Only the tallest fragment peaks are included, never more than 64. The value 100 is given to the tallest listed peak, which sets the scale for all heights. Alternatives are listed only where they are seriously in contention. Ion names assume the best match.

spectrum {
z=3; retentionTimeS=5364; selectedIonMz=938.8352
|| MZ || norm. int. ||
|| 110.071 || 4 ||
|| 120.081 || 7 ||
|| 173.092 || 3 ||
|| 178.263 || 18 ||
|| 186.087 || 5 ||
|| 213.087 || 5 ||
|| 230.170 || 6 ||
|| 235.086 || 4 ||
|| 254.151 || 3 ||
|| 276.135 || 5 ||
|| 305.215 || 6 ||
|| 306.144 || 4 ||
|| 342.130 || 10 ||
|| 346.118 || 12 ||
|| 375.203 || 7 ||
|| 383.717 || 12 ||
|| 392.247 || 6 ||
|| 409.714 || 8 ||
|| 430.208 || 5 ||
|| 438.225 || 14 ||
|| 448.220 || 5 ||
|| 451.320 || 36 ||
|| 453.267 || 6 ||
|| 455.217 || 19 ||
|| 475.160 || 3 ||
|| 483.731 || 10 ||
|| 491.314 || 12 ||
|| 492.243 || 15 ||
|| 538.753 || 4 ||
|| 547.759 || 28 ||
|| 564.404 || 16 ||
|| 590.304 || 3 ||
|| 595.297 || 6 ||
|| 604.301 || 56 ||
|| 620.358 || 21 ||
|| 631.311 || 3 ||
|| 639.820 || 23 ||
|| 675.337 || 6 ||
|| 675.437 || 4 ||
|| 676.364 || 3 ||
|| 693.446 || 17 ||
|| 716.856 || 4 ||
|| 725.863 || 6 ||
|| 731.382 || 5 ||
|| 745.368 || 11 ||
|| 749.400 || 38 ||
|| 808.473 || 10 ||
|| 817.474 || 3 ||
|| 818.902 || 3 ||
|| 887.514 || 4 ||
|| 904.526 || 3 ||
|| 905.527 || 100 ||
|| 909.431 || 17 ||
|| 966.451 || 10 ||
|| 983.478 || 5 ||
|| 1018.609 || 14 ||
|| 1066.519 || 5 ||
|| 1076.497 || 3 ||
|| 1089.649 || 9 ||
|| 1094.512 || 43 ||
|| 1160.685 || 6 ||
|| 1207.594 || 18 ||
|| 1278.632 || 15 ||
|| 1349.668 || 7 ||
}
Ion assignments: 905.527 = y5+; 1094.512 = b7+; 749.400 = b4+; 451.320 = y1+; 620.358 = b3+; 1207.594 = b8+; 909.431 = b5+; 693.446 = y3+; 564.404 = y2+; 1278.632 = b9+; 1018.609 = y6+; 491.314 = b2+; 346.118 = int C(cam)GQ; 342.130 = int PDE; 808.473 = y4+; 966.451 = b6+; 1089.649 = y7+; 1349.668 = b10+; 120.081 = imm F; 453.267 = y5++; 1160.685 = y8+; 305.215 = tag ion; 392.247 = b1+; 213.087 = int PD; 1066.519 = a7+; 186.087 = int GQ; 276.135 = int GFA; 731.382 = b4-H2O+; 306.144 = int TGF; 887.514 = y5-H2O+; 675.437 = y3-H2O+; 1076.497 = b7-H2O+; 173.092 = int AT; 475.160 = int EC(cam)GQ
Interpretation: (tmtpro)-SVEEC(cam)GQLAATGFAALPDELK(tmtpro) (0.99)
PTMs: a TMTpro tag on the N-terminus, carbamidomethylation on C5 and a TMTpro tag on K21
Molecular formula: C111[13C]14H202N26[15N]4O40S
Error: +2.5 ppm
Explained intensity: 62%
Protein: Perilipin-4 (Plin4, O88492)
Observed mass: 2813.484 Da

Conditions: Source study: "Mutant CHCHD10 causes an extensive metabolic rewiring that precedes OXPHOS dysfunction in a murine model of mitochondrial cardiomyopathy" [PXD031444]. In terms of species, the sample is from Mus musculus. Experimental condition: material: heart. Digestion of the proteins employed trypsin. Which instrument and fragmentation? Orbitrap Fusion Lumos and HCD.